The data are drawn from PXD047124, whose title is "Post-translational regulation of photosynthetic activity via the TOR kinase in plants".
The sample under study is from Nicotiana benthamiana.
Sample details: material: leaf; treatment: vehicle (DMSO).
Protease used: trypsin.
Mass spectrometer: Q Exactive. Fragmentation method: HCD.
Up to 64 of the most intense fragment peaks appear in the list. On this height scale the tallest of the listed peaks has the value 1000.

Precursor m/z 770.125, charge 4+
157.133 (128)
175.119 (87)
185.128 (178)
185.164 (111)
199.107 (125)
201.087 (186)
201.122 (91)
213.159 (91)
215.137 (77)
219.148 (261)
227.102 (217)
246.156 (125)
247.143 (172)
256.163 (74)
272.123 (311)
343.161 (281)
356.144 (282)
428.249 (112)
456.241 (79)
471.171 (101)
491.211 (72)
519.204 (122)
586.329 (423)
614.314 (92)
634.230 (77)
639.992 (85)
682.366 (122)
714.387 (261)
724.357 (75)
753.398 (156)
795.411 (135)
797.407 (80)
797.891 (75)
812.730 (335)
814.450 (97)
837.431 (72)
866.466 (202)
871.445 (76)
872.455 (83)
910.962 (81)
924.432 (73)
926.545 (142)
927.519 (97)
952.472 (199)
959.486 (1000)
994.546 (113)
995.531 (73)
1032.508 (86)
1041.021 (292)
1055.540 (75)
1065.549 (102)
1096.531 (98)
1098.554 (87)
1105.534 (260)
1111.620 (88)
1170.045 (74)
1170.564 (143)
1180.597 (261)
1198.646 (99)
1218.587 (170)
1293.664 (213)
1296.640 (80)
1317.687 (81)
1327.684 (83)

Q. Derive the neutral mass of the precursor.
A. 3076.471 Da, from (m/z − 1.00728) × 4.

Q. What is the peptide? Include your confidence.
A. AAEALADPEEYPNLFEHWQIAHAVEAR
ID confidence: firm

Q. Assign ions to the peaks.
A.
175.119,y1
246.156,y2
682.366,y6
753.398,y7
994.546,y9
1317.687,y11
797.407,y13²⁺
910.962,y15²⁺
959.486,y16²⁺
639.992,y16³⁺
1041.021,y17²⁺
1105.534,y18²⁺
1218.587,y20²⁺
812.730,y20³⁺
272.123,b3
343.161,b4
456.241,b5
1032.508,y17-NH3²⁺
1096.531,y18-H2O²⁺
428.249,a5
256.163,ALA internal
356.144,PEE internal
471.171,DPEE internal
519.204,PEEY internal